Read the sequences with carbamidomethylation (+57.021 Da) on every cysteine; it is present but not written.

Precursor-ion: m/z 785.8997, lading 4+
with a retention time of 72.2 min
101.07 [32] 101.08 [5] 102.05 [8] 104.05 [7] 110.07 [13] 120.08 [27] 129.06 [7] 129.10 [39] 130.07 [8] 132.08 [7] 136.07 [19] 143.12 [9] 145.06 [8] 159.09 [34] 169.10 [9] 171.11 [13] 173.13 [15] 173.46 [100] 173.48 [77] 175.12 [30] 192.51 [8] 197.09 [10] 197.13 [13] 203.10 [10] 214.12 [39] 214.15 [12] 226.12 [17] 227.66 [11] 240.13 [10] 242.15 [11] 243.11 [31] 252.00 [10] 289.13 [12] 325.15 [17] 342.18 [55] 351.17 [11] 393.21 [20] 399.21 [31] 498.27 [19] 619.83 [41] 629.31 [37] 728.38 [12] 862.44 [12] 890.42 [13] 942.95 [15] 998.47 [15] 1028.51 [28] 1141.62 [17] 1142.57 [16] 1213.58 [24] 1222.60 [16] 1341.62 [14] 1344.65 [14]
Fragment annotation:
| m/z | ion |
|---|---|
| 175.12 | y1 +R |
| 399.21 | y3 +SH |
| 498.27 | y4 +V |
| 629.31 | y5 +M |
| 728.38 | y6 +V |
| 393.21 | y7++ +G |
| 1028.51 | y9 +GW |
| 1142.57 | y10 +N |
| 1213.58 | y11 +A |
| 1341.62 | y12 +Q |
| 942.95 | y17++ |
| 214.12 | b2 +VN |
| 342.18 | b3 +Q |
| 197.09 | b2-NH3 |
| 325.15 | b3-NH3 |
| 998.47 | b10-NH3 |
| 143.12 | int IG-CO |
| 145.06 | int GS |
| 171.11 | int IG |
| 214.15 | int QI-CO |
| 242.15 | int QI |
| 243.11 | int NQ |
| 101.07 | immonium Q |
| 102.05 | immonium E |
| 104.05 | immonium M |
| 110.07 | immonium H |
| 159.09 | immonium W |
Possible peptides:
1. VNQIGSVTESLQACKLAQANGWGVMVSHR, probability 90%
Mods: only the fixed ones
Elemental formula: C133H218N42O42S2
Theoretical neutral mass: 3139.5655 Da
Precursor mass error: +1.3 ppm
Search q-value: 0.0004
Source protein: Alpha-enolase (ENO1, P06733)
Taxon: Homo sapiens
Precursor neutral mass: 3139.570 Da
Order taken from the database: V1-N2, I4-Q12, A13-A17, G21-W22, S27-H28

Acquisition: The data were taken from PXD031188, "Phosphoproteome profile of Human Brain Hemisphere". The sample material stems from Homo sapiens. Sample conditions: material: brain, cerebellar vermis; hemisphere: left; extract: TiO2 phosphopeptide enrichment. Protease: trypsin. Spectra from Orbitrap Fusion, fragmentation method HCD.